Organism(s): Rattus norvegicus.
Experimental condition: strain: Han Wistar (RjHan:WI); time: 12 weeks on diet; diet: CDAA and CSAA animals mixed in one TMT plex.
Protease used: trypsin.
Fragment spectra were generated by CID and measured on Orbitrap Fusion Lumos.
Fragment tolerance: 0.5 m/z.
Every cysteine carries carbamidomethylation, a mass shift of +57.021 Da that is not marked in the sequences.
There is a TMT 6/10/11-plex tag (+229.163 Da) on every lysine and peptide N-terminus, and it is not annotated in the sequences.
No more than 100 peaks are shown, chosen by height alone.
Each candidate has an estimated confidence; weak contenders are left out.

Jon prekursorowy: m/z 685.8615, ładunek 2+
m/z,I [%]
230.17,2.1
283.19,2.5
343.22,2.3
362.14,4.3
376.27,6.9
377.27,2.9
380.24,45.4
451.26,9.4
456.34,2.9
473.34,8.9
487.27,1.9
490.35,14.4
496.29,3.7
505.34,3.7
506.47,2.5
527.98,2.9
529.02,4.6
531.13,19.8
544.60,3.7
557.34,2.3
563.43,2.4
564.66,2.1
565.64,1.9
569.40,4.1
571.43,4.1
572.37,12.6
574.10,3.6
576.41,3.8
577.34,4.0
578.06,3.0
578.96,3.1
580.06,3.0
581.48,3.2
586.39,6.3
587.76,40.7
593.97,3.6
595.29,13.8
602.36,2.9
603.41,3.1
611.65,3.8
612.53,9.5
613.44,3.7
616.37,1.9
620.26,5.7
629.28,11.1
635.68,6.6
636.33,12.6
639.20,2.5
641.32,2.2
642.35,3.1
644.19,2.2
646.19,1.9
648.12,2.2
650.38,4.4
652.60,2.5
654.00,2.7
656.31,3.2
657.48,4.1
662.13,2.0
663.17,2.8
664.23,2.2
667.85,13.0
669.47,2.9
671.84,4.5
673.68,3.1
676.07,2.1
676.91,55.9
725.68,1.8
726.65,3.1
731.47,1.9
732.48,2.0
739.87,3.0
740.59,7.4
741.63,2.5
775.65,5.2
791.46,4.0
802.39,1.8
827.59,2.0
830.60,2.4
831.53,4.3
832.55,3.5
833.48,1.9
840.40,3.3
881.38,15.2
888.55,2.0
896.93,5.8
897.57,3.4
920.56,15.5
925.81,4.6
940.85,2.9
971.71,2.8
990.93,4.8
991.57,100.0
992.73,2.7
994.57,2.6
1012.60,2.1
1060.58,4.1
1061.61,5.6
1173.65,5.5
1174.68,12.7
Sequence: FLPGFEAPTY
Probability correct: 0.99
Runners-up: none in contention
Mods: only the fixed ones | Chemical formula: C65[13C]4H96N11[15N]O17 | Precursor mass error: -2.7 ppm | Explained intensity: 41% | Bonds covered: 6 of 9 | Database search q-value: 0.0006 | Source protein: 4-hydroxyphenylpyruvate dioxygenase (Hpd, P32755) | Position in protein: 156-165 | Protein's organism: Rattus norvegicus | Neutral mass: 1369.708 Da | Cleavage: one end was not made by the enzyme
Fragment annotation: y2 283.19; y3 380.24; y4 451.26; y8 881.38; y9 994.57; b2 490.35; b5 791.46; b6 920.56; b7 991.57; b2-NH3 473.34; b3-H2O 569.40; precursor-H2O^2 676.91; b7 M+1 992.73